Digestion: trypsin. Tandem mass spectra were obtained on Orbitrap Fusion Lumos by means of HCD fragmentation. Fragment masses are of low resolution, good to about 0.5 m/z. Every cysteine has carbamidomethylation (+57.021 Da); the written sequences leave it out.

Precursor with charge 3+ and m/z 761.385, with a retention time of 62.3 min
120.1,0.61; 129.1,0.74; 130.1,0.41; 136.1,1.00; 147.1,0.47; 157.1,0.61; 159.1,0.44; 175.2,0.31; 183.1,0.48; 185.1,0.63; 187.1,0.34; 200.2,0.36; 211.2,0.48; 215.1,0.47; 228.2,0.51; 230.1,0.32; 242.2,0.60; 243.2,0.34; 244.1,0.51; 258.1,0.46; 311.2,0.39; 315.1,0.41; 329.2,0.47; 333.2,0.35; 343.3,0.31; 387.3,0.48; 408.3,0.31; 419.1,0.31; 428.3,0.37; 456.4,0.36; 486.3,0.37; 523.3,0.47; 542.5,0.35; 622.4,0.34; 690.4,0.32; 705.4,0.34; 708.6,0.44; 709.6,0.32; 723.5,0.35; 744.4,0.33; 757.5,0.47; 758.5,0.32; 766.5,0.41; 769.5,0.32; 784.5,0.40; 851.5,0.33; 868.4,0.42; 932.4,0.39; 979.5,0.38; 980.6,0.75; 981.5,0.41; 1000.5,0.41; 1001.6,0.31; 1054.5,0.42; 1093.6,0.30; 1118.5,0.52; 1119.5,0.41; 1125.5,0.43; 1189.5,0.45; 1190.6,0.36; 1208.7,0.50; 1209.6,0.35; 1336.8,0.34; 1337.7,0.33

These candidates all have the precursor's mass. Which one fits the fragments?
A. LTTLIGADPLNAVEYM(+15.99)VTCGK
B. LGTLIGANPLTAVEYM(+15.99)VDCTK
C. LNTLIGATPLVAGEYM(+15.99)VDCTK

C, sequence LNTLIGATPLVAGEYM(+15.99)VDCTK. Totals of matched b and y ions: 3 for A, 8 for B and 13 for C.

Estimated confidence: 99%
Fragment assignments: [(147.1, "y1"), (408.3, "y3"), (523.3, "y4"), (622.4, "y5"), (769.5, "y6"), (932.4, "y7"), (1118.5, "y9"), (1189.5, "y10"), (228.2, "b2"), (329.2, "b3"), (784.5, "b8"), (1093.6, "b11"), (757.5, "b15(2+)"), (766.5, "b8-H2O"), (200.2, "a2"), (136.1, "Y immonium"), (1119.5, "y9 isotope"), (1190.6, "y10 isotope")]